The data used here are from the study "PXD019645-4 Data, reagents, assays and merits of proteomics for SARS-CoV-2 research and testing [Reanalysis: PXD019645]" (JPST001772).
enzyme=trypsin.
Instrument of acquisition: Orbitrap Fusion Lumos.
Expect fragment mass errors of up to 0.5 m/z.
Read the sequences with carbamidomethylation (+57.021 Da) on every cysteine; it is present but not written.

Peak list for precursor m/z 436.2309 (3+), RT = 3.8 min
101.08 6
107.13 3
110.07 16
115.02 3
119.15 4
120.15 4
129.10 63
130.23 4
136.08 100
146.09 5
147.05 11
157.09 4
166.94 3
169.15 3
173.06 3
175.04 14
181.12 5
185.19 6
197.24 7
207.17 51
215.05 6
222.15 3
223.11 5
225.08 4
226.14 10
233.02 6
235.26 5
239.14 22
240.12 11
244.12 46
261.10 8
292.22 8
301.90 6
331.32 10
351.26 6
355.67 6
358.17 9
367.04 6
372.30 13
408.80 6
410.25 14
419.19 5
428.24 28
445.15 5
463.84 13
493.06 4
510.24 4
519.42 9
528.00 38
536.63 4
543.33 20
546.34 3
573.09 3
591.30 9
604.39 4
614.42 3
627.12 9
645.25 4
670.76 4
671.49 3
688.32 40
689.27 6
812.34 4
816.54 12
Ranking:
  AYQQKPYPSPK: confident
Mods: none
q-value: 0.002
Measured neutral mass: 1305.671 Da
Order not fixed by the main ion series: A1-Q4
Marked peaks:
101.08 6 unknown
107.13 3 unknown
110.07 16 unknown
115.02 3 unknown
119.15 4 unknown
120.15 4 unknown
129.10 63 y1-H2O
130.23 4 unknown
136.08 100 Y immonium
146.09 5 unknown
147.05 11 y1
157.09 4 unknown
166.94 3 unknown
169.15 3 unknown
173.06 3 unknown
175.04 14 unknown
181.12 5 unknown
185.19 6 unknown
197.24 7 unknown
207.17 51 a2
215.05 6 unknown
222.15 3 unknown
223.11 5 unknown
225.08 4 unknown
226.14 10 y2-H2O
233.02 6 unknown
235.26 5 unknown
239.14 22 unknown
240.12 11 unknown
244.12 46 y2
261.10 8 unknown
292.22 8 unknown
301.90 6 unknown
331.32 10 y3
351.26 6 unknown
355.67 6 unknown
358.17 9 unknown
367.04 6 unknown
372.30 13 unknown
408.80 6 y7 2+
410.25 14 y4-H2O
419.19 5 unknown
428.24 28 y4
445.15 5 unknown
463.84 13 y8-H2O 2+
493.06 4 unknown
510.24 4 unknown
519.42 9 unknown
528.00 38 y9-H2O 2+
536.63 4 unknown
543.33 20 unknown
546.34 3 unknown
573.09 3 unknown
591.30 9 y5
604.39 4 unknown
614.42 3 unknown
627.12 9 unknown
645.25 4 unknown
670.76 4 unknown
671.49 3 unknown
688.32 40 y6
689.27 6 y6 M+1
812.34 4 unknown
816.54 12 y7